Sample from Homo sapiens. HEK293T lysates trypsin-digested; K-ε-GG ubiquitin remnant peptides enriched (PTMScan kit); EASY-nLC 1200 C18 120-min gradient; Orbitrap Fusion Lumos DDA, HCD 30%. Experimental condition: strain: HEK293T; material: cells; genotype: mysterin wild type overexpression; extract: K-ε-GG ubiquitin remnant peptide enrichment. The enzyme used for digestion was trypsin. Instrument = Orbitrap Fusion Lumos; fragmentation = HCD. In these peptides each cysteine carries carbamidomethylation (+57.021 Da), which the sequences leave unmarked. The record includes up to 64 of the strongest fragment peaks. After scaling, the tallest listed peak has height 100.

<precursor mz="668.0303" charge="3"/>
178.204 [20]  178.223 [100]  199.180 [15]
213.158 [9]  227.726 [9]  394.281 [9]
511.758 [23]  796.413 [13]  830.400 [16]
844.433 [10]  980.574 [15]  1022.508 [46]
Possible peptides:
1. ILK[GG]VVDPTPEQFQAFR, toss-up, 60%
Neutral mass: 2001.069 Da
Matched peaks: a2 at 199.180, y8++ at 511.758, y6 at 796.413, b8 at 980.574, y8 at 1022.508